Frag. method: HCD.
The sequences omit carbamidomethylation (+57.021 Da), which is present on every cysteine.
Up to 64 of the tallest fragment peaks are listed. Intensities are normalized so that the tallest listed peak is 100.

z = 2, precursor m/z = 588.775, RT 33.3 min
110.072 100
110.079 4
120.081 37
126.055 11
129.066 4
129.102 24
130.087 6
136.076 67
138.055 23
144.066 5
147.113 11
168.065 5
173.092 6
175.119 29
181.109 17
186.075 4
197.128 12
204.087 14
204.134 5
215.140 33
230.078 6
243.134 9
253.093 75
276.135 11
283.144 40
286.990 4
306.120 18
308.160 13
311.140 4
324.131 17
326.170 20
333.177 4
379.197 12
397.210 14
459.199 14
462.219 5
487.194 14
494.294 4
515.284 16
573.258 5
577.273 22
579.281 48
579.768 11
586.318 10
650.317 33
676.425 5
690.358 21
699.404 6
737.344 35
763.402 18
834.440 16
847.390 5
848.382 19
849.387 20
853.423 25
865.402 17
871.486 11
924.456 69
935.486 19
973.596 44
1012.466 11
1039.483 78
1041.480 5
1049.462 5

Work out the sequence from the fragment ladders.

The precursor m/z of 588.775 at charge 2+ translates to a neutral mass of 1175.535 Da.

Start at 19.018 (water plus a proton) and follow the y series from the C-terminus:
y1 175.119: +156.101 = R
y? 577.273: +402.154 = a gap (residues unknown)
y? 690.358: +113.085 = L/I
y? 853.423: +163.065 = Y
y? 924.456: +71.033 = A
y? 1039.483: +115.027 = D
Gap between the last y ion and the whole peptide (MH+): 137.06 = H

The b-ion series, read from the N-terminus, with a start of 1.007 (one proton):
b2 253.093: +252.086 = a mass that would fit D + H
b3 324.131: +71.038 = A
b4 487.194: +163.063 = Y

Partial sequence: HDAYL(402.154 Da)R. Leu and Ile weigh the same, so both are written L.

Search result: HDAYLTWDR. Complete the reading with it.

- TWD: calculated 402.154, observed 402.154
Whole peptide: calculated 1175.536 Da, measured 1175.535.

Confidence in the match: 99%
Ion assignments:
* 110.072 = H immonium
* 136.076 = Y immonium
* 175.119 = y1
* 197.128 = internal LT-H2O
* 215.140 = internal LT
* 253.093 = b2
* 306.120 = b3-H2O
* 324.131 = b3
* 459.199 = y3-NH3
* 487.194 = b4
* 577.273 = y4
* 579.768 = prec-H2O++
* 690.358 = y5
* 853.423 = y6
* 924.456 = y7
* 1039.483 = y8